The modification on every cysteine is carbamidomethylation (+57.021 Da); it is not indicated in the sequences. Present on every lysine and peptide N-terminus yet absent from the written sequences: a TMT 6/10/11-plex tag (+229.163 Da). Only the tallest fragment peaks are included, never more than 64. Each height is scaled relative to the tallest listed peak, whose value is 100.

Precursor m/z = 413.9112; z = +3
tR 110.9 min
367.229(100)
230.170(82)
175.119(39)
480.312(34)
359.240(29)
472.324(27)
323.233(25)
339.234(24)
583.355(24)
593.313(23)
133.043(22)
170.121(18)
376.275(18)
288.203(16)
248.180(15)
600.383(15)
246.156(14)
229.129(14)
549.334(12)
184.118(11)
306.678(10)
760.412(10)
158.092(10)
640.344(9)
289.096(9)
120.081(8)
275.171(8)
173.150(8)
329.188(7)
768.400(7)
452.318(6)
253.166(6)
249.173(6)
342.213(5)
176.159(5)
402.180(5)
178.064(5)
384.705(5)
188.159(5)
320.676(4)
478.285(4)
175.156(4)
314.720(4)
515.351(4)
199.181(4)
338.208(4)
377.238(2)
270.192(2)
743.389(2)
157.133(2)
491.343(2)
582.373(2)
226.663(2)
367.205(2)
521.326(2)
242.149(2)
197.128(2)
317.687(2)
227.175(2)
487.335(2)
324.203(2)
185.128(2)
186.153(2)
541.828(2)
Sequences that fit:
1. HLCQLLAR (very high)
Monoisotopic mass: 1238.7121 Da; Share of listed intensity explained: 68%; Bonds covered: 7 of 7; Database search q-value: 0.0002; Measured neutral mass: 1238.712 Da
Fragment matches:
* 133.043 = imm. C(cam)
* 157.133 = int LA-CO
* 158.092 = y(1)-NH3
* 175.119 = y(1)
* 184.118 = b(1)++
* 185.128 = int LA
* 199.181 = int LL-CO
* 227.175 = int LL
* 229.129 = y(2)-NH3
* 230.170 = tag ion
* 242.149 = int QL
* 246.156 = y(2)
* 289.096 = int CQ
* 320.676 = b(3)++
* 339.234 = a(1)
* 342.213 = y(3)-NH3
* 359.240 = y(3)
* 367.229 = b(1)
* 384.705 = b(4)++
* 402.180 = int LCQ
* 452.318 = a(2)
* 472.324 = y(4)
* 480.312 = b(2)
* 583.355 = y(5)-NH3
* 600.383 = y(5)
* 640.344 = b(3)
* 743.389 = y(6)-NH3
* 760.412 = y(6)
* 768.400 = b(4)

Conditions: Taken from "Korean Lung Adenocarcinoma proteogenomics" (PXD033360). This sample is of Homo sapiens origin. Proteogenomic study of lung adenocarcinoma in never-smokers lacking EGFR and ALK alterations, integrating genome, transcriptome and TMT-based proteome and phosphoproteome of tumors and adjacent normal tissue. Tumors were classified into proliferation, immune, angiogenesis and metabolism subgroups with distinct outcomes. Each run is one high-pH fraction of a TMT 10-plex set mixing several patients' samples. Conditions of this sample: material: lung tissue; clinical group: never-smoker lung adenocarcinoma without EGFR or ALK alteration; extract: tryptic peptides, high-pH reversed-phase fraction, global proteome; fraction: 19. The peptides result from digestion with trypsin. Fragment spectra were generated by HCD and measured on Q Exactive.